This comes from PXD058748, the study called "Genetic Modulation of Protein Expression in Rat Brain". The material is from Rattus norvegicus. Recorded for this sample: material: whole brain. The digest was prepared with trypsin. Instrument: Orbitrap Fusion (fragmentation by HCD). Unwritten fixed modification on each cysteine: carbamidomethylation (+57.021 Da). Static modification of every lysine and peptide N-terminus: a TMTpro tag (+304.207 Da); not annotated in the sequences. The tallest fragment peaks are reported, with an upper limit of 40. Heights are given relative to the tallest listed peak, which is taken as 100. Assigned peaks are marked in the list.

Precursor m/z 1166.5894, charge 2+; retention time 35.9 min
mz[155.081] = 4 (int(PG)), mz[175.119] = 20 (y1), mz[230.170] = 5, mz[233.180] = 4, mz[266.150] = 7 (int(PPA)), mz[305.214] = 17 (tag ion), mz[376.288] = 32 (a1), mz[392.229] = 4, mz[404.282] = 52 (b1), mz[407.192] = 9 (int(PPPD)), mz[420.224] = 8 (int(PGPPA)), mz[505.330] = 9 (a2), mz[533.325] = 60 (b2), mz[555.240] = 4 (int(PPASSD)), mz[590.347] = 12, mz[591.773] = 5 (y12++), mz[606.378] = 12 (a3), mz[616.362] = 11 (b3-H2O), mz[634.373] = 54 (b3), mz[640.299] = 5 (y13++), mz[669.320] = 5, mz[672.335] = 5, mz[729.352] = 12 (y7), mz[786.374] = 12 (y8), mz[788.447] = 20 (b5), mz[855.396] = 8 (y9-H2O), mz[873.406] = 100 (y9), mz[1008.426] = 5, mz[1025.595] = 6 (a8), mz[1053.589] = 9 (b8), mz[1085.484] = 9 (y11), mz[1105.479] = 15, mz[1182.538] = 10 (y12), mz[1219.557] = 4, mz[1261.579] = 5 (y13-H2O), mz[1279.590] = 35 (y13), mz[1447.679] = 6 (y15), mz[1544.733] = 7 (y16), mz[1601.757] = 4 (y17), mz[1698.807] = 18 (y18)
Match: VETPGPPAPPPDSGPPASSDR 99%
Modified residues: only the fixed ones | Elemental formula: C95[13C]7H159N25[15N]2O35 | Mass error: -1.1 ppm | Share of listed intensity explained: 91% | Cleavages seen: 13 of 20 | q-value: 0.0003 | Observed mass: 2331.164 Da | Residues the ladder does not order: P7-A8, P11-D12, P15-D20